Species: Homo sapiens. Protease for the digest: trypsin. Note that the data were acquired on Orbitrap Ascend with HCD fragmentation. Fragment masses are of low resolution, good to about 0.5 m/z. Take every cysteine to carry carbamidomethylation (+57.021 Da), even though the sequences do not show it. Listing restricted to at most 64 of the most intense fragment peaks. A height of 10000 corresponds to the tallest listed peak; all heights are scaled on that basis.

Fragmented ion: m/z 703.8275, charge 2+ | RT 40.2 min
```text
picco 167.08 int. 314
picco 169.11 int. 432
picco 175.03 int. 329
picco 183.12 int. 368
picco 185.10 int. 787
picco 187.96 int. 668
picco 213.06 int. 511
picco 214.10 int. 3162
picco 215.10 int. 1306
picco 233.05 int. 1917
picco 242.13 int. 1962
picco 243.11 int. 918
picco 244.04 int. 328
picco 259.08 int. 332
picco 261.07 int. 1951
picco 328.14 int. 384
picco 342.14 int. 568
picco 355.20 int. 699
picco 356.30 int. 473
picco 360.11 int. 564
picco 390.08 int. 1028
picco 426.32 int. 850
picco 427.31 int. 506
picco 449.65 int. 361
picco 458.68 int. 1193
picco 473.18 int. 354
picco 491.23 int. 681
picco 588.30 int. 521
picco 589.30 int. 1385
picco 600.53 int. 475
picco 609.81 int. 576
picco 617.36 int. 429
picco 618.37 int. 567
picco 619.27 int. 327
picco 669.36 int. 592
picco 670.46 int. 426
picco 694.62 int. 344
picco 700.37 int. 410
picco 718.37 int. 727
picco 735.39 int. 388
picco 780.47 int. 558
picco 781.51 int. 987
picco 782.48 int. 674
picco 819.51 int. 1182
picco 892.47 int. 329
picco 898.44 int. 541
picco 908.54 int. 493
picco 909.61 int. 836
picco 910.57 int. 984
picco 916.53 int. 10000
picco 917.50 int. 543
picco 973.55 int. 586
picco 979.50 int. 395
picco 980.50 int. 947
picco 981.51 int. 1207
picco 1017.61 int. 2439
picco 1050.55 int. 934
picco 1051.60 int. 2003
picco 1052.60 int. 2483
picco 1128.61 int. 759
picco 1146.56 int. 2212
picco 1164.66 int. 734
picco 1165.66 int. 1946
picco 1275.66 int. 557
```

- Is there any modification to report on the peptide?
  Yes. To be listed: a heavy SILAC label on R11.

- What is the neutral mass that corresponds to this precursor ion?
  Mass (neutral) 1405.640 Da, computed as (m/z − 1.00728) × 2.

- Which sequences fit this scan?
  MEETPTEYLQR[Label:13C(6)15N(4)]
Est. probability: 0.99

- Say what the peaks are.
  185.10,y1 +R[Label:13C(6)15N(4)]
426.32,y3 +LQ
589.30,y4 +Y
718.37,y5 +E
819.51,y6 +T
916.53,y7 +P
458.68,y7(2+)
1017.61,y8 +T
1146.56,y9 +E
1275.66,y10 +E
261.07,b2 +ME
390.08,b3 +E
491.23,b4 +T
588.30,b5 +P
981.51,b8 +TEY
167.08,y1-18
700.37,y5-18
898.44,y7-18
1128.61,y9-18
473.18,b4-18
233.05,a2
917.50,y7 isotope

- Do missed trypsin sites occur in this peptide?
  Zero.

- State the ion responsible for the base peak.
  At m/z 916.53: y7, corresponding to the last 7 residues (PTEYLQR), charge 1+.